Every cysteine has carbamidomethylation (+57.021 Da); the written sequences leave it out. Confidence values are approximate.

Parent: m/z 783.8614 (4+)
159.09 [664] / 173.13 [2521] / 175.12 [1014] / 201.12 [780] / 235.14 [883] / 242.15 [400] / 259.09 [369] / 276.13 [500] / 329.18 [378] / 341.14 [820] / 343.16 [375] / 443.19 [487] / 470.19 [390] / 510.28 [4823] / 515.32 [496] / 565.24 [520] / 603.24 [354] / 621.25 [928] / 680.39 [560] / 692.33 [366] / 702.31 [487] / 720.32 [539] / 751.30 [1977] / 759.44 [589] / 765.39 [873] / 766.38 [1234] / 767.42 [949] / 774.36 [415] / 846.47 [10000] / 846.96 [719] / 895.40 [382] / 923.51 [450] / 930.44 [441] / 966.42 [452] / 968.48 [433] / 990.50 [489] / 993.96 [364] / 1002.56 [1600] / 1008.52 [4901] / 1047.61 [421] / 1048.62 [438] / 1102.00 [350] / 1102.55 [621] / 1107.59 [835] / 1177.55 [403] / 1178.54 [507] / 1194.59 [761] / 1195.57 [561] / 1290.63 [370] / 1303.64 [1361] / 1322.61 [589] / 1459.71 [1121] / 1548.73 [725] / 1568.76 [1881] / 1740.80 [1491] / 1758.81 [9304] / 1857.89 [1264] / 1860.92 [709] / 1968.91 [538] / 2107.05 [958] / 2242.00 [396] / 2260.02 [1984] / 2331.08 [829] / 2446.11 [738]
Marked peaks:
mz,ion
175.12,y1 +R
510.28,y4 +PTH
680.39,y6 +GL
767.42,y7 +S
1008.52,y10 +PGS
1194.59,y12 +GE
1459.71,y14 +HQ
1758.81,y17 +PSD
1857.89,y18 +V
993.96,y19++ +E
1102.00,y21++ +SE
2260.02,y22 +G
2446.11,y23 +W
201.12,b2 +TV
329.18,b3 +Q
930.44,b9
990.50,y10-H2O
1177.55,y12-NH3
1740.80,y17-H2O
1968.91,y19-H2O
2242.00,y22-H2O
173.13,a2
259.09,internal EE
341.14,internal GEPG
565.24,internal PSDHQ
159.09,immonium W
Proposed peptide: TVQGTAEWGSEEVPSDHQGEPGSSGLPTHR
Confidence: 0.99
Modified residues: none | Elemental formula: C131H198N40O50 | Precursor mass error: -0.5 ppm | Intensity explained: 51% | Bond coverage: 15 of 29 | Order taken from the database: T1-V2, G4-E7, S10-E11, P14-D16, H17-Q18, G19-E20, P21-S23, G25-L26, P27-H29

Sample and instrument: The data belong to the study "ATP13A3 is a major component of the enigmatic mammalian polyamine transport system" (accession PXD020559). Taxonomy: Cricetulus griseus. Recorded for this sample: strain: CHO cells; material: cells; extract: membrane fraction. Digestion protease: trypsin. Measurements were performed with Q Exactive HF as the instrument. Multiply charged fragments may be listed at their singly charged m/z, since the data were charge-deconvoluted.